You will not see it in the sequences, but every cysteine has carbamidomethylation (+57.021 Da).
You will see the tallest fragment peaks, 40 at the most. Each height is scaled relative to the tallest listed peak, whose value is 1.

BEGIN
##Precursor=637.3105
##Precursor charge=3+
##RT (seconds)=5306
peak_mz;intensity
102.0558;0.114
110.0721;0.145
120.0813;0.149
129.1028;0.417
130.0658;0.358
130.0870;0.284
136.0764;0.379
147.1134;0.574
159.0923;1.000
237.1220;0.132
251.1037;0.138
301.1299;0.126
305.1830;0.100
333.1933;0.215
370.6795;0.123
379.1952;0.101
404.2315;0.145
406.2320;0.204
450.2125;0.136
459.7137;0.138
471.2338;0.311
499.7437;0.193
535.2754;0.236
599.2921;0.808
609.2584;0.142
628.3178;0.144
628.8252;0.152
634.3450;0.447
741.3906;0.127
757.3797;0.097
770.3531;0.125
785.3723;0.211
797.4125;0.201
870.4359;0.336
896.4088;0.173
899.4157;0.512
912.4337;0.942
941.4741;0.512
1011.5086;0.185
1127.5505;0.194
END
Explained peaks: 147.1134 [y1 +K], 305.1830 [y3 +SA], 406.2320 [y4 +T], 535.2754 [y5 +E], 634.3450 [y6 +V], 797.4125 [y7 +Y], 912.4337 [y8 +N(+0.98)], 1011.5086 [y9 +V], 471.2338 [b4], 599.2921 [b5 +Q], 785.3723 [b6 +W], 899.4157 [b7 +N], 450.2125 [b7^2+], 499.7437 [b8^2+ +V], 129.1028 [y1-H2O], 130.0870 [y1-NH3], 757.3797 [a6], 301.1299 [internal WN], 102.0558 [Imm-E], 136.0764 [Imm-Y], 159.0923 [Imm-W]
Putative peptide: NRAEQWNVN(+0.98)YVETSAK, confident
Modified residues: deamidation on N9; Elemental formula: C82H124N24O29; Monoisotopic mass: 1908.8966 Da; Error: +6.8 ppm; Matched intensity: 68%; Backbone bonds with an ion: 11 of 15; Organism: Homo sapiens; Neutral mass: 1908.910 Da; Order not fixed by the main ion series: N1-E4, S14-A15

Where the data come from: The sample was sourced from Homo sapiens. Sample conditions: material: colorectal tissue, microdissected cells (FFPE); clinical group: adenoma. Protease: trypsin. The spectra were recorded with HCD fragmentation.